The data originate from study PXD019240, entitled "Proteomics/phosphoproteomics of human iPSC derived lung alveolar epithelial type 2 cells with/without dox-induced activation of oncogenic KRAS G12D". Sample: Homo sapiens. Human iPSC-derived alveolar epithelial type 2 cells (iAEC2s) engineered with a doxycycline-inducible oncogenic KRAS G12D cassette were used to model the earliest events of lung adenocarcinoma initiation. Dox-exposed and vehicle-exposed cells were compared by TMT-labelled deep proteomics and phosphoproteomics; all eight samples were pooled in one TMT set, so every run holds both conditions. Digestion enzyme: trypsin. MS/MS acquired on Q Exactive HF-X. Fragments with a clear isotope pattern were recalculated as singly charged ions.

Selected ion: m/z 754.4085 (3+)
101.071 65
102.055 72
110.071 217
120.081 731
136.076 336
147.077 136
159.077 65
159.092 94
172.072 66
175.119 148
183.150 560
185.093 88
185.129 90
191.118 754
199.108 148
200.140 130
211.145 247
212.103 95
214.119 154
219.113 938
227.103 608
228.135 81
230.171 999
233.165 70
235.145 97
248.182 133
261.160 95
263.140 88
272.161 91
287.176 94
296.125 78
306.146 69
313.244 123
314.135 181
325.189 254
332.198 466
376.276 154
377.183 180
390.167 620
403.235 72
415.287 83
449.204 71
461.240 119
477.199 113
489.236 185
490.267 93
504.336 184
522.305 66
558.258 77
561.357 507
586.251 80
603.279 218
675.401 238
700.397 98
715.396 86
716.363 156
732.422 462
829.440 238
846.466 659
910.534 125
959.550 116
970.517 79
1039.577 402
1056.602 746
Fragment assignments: 147.077: y1 +Q, 504.336: y2 +K[+229.1629], 561.357: y3 +G, 675.401: y4 +N, 732.422: y5 +G, 846.466: y6 +N, 959.550: y7 +I, 1056.602: y8 +P, 219.113: b2 +AF, 332.198: b3 +L, 403.235: b4 +A, 490.267: b5 +S, 716.363: b7 +PE, 715.396: y5-NH3, 829.440: y6-NH3, 1039.577: y8-NH3, 191.118: a2, 159.077: int. AS, 172.072: int. NG, 183.150: int. LP-CO, 185.093: int. SP, 185.129: int. LA, 199.108: int. PE-CO, 200.140: int. NL-CO, 211.145: int. LP, 214.119: int. VN, 227.103: int. PE, 228.135: int. NL, 233.165: int. FL-CO, 235.145: int. YV-CO, 261.160: int. FL, 263.140: int. YV, 272.161: int. LAS, 296.125: int. SPE-H2O, 314.135: int. SPE, 325.189: int. NLP, 377.183: int. YVN, 390.167: int. PEY, 415.287: int. GK[+229.1629], 477.199: int. SPEY, 489.236: int. PEYV, 603.279: int. PEYVN, 101.071: immonium Q, 102.055: immonium E, 120.081: immonium F, 136.076: immonium Y, 230.171: whole tag
Proposed sequence: AFLASPEYVNLPINGNGK[+229.1629]Q, almost certain
Modifications: a TMT 6/10/11-plex tag on K18 | Theoretical neutral mass: 2260.2055 Da | Precursor error: -0.8 ppm | Share of listed intensity explained: 88% | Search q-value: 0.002 | Protein: Glutathione S-transferase P (GSTP1, P09211) | Protein's organism: Homo sapiens | Neutral mass: 2260.204 Da | Stretches of unproven order: A1-F2, P6-E7, Y8-L11